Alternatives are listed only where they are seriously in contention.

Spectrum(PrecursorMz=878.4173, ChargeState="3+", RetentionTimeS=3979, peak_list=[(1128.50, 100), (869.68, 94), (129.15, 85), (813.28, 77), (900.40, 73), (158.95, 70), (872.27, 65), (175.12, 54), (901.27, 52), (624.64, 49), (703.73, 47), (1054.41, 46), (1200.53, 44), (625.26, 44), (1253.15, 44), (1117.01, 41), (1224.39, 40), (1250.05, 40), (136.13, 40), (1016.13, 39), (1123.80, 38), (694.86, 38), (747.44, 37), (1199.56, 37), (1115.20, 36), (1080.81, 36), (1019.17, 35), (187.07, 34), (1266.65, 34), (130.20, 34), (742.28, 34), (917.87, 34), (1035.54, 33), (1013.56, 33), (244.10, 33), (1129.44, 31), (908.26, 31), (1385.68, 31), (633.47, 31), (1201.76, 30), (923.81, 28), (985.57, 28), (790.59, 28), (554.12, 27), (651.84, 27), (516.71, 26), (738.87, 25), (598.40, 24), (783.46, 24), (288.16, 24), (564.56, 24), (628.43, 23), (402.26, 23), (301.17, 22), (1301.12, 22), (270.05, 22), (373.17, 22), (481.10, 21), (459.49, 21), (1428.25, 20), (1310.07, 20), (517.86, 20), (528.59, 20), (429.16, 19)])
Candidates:
* SVTIHDQHNTDWADLSSQFYLR, 0.99
Modified residues: none
Elemental formula: C116H169N33O38
Measured neutral mass: 2632.230 Da
Matched peaks: y9 at 1128.50, y6 at 813.28, y7 at 900.40, immonium W at 158.95, y1 at 175.12, y7 isotope at 901.27, b11^2 at 624.64, y18^2 at 1117.01, y20^2 at 1224.39, immonium Y at 136.13, y10 at 1199.56, b2 at 187.07, y8 at 1013.56, y9 isotope at 1129.44, y11 at 1385.68, b9^2 at 516.71, y4 at 598.40, y2 or b3 at 288.16, b3-18 or y2-18 at 270.05, a4 at 373.17, b8^2 at 459.49

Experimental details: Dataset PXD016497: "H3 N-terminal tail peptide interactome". The sample originates from Xenopus laevis. The sample: material: egg extract; extract: biotinylated H3.3 N-terminal tail peptide pull-down, streptavidin beads. The proteins underwent trypsin digestion. Mass spectrometer Orbitrap Fusion, fragmentation HCD. Expect fragment mass errors of up to 0.5 m/z.